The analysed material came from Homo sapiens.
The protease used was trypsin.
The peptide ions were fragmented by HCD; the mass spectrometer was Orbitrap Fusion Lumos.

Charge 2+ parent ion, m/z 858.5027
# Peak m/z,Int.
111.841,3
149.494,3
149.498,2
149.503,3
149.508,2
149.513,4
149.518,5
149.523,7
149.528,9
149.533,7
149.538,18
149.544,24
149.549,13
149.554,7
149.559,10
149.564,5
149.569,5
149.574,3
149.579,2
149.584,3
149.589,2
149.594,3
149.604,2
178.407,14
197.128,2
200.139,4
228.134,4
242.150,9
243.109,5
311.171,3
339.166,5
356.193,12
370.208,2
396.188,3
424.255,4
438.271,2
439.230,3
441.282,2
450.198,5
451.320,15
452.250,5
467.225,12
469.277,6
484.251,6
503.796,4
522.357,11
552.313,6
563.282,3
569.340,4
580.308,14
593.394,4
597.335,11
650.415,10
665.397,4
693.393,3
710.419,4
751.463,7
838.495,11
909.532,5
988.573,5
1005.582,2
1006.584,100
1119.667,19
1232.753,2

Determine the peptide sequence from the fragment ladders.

The neutral mass is 1714.991 Da for the 2+ precursor at m/z 858.5027.

Here is the y series, read from the C-terminus and starting from water plus a proton (19.018):
y1 451.320: +432.302 = K(+304.21)
y2 522.357: +71.037 = A
y3 593.394: +71.037 = A
y4 650.415: +57.021 = G
y5 751.463: +101.048 = T
y6 838.495: +87.032 = S
y7 909.532: +71.037 = A
y8 1006.584: +97.052 = P
y9 1119.667: +113.083 = L/I
y10 1232.753: +113.086 = L/I
How far from the last y ion to MH+? 483.25 = an unread stretch

Series: b; read from: N-terminus; start: a proton (1.007):
b 242.150: +241.143 = a gap that could be L/I + Q
b 370.208: +128.058 = Q
b 484.251: +114.043 = N
b 597.335: +113.084 = L/I
b 710.419: +113.084 = L/I

From these steps alone: {241.143}QNLLPASTGAAK[TMTpro]. Mass does not tell L from I, so L stands for either.

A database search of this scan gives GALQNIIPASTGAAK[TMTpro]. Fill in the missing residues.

241.143: GAL, 241.143 by calculation
Calculated mass 1714.990 Da; observed 1714.991 Da.

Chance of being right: 0.99
Peak labels: 200.139 -> internal-NI-CO, 228.134 -> internal-NI, 242.150 -> b3+, 243.109 -> internal-QN, 356.193 -> internal-LQN, 370.208 -> b4+, 438.271 -> internal-NIIP, 451.320 -> y1+, 467.225 -> b5-NH3+, 469.277 -> internal-LQNI, 484.251 -> b5+, 503.796 -> y8++, 522.357 -> y2+, 569.340 -> a6+, 580.308 -> b6-NH3+, 593.394 -> y3+, 597.335 -> b6+, 650.415 -> y4+, 693.393 -> b7-NH3+, 710.419 -> b7+, 751.463 -> y5+, 838.495 -> y6+, 909.532 -> y7+, 988.573 -> y8-H2O+, 1006.584 -> y8+, 1119.667 -> y9+, 1232.753 -> y10+